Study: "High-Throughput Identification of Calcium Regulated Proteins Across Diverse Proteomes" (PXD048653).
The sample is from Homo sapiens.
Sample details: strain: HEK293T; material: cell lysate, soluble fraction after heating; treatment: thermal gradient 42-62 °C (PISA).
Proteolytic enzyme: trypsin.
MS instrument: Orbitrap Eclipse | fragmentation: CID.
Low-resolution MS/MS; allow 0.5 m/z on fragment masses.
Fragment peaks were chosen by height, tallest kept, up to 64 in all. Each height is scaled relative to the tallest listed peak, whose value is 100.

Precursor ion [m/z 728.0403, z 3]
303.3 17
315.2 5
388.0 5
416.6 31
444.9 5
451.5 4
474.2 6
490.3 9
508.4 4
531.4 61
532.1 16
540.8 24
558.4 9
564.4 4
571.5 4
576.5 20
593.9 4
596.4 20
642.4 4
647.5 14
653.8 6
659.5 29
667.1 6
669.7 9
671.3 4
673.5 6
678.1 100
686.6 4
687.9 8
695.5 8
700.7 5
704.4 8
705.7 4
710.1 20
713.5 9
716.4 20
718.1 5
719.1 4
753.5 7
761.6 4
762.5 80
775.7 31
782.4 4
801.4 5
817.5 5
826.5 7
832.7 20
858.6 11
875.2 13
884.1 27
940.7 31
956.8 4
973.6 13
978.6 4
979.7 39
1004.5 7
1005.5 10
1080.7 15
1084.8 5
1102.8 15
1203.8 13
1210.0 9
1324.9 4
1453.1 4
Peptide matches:
- (+304.21)-ASLAQGFTEDQAQDIQR (prob. 0.99)
Precursor error: +0.2 ppm; Share of listed intensity explained: 66%; Cleavages seen: 12 of 16; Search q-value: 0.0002; Measured neutral mass: 2181.099 Da; Residues the ladder does not order: A1-L3, Q11-A12, Q16-R17
Peak assignments:
303.3 17 y2
315.2 5 ?
388.0 5 ?
416.6 31 y3
444.9 5 ?
451.5 4 ?
474.2 6 ?
490.3 9 ?
508.4 4 ?
531.4 61 y4
532.1 16 b8-H2O++
540.8 24 b8++
558.4 9 ?
564.4 4 ?
571.5 4 ?
576.5 20 b3
593.9 4 ?
596.4 20 b9-H2O++
642.4 4 y5-NH3
647.5 14 b4
653.8 6 ?
659.5 29 y5
667.1 6 y11-H2O++
669.7 9 ?
671.3 4 ?
673.5 6 ?
678.1 100 ?
686.6 4 ?
687.9 8 ?
695.5 8 y12-H2O++
700.7 5 ?
704.4 8 y12++
705.7 4 ?
710.1 20 ?
713.5 9 y6-NH3
716.4 20 ?
718.1 5 b11-H2O++
719.1 4 ?
753.5 7 b12-H2O++
761.6 4 ?
762.5 80 b12++
775.7 31 b5
782.4 4 ?
801.4 5 ?
817.5 5 b13-H2O++
826.5 7 b13++
832.7 20 b6
858.6 11 y7
875.2 13 b14-H2O++
884.1 27 b14++
940.7 31 b15++
956.8 4 ?
973.6 13 y8
978.6 4 ?
979.7 39 b7
1004.5 7 ?
1005.5 10 ?
1080.7 15 b8
1084.8 5 ?
1102.8 15 y9
1203.8 13 y10
1210.0 9 ?
1324.9 4 b10
1453.1 4 ?